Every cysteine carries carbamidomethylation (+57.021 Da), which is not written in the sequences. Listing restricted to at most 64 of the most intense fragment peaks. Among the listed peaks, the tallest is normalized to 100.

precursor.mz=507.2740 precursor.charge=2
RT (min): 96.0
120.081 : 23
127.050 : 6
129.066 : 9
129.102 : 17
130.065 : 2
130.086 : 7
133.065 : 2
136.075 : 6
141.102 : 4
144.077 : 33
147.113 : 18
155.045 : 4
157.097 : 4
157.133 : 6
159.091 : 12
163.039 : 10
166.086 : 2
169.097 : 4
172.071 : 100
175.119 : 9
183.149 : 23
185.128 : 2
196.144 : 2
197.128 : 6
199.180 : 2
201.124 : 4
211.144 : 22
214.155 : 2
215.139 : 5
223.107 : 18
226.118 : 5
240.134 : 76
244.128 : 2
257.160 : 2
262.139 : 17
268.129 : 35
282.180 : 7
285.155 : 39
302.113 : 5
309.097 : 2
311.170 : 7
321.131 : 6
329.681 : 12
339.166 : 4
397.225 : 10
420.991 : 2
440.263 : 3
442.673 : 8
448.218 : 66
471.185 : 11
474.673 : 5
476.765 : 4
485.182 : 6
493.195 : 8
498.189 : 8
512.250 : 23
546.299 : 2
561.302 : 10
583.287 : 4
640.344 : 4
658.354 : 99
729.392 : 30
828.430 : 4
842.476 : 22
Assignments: y1-H2O = 129.102; y1-NH3 = 130.086; int AP-CO = 141.102; a1 = 144.077; y1 = 147.113; int LA-CO = 157.133; imm. W = 159.091; int AP = 169.097; b1 = 172.071; int PI-CO = 183.149; int LA = 185.128; int PI = 211.144; y2-H2O = 244.128; a2 = 257.160; y2 = 262.139; b2-NH3 = 268.129; int LAP = 282.180; b2 = 285.155; int WD = 302.113; y5^2 = 329.681; b3-NH3 = 339.166; int PIW = 397.225; y3 = 448.218; int PIWD = 512.250; y4 = 561.302; y5-H2O = 640.344; y5 = 658.354; y6 = 729.392; y7 = 842.476
What it could be:
* [+43.0058]-QLAPIWDK, 80%
Observed mass: 1012.533 Da

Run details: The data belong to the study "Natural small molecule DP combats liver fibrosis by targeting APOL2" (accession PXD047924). The origin of the sample is Homo sapiens. Recorded for this sample: strain: LX-2; material: hepatic stellate cells (live-cell labeling); comparison: 20 µM DP-PT probe versus 20 µM DP-PT probe plus 100 µM DP. Enzymatic digestion was performed using trypsin. Fragment spectra were generated by HCD and measured on Q Exactive.